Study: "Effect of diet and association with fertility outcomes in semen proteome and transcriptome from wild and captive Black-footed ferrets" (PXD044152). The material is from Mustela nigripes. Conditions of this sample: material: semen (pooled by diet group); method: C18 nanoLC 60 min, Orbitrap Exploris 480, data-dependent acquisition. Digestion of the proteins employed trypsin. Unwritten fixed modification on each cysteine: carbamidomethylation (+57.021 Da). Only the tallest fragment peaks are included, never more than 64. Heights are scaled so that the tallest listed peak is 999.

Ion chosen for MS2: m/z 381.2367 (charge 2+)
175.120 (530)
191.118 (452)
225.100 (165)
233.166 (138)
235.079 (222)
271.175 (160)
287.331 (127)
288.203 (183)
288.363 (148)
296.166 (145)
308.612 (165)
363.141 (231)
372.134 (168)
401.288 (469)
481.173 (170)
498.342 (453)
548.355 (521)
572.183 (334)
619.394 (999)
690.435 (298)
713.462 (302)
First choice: AAAFLLR (prob. 0.99)
Chemical formula: C36H60N10O8
Monoisotopic mass: 760.4596 Da
Mass error: -0.9 ppm
Explained intensity: 50%
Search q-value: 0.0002
From protein: Beta-glucuronidase (GUSB, A0A8U0RXJ7)
Residues the ladder does not order: none
Peaks accounted for: y(1) (175.120) | y(2)-NH3 (271.175) | y(2) (288.203) | y(3) (401.288) | y(4) (548.355) | y(5) (619.394) | y(6) (690.435)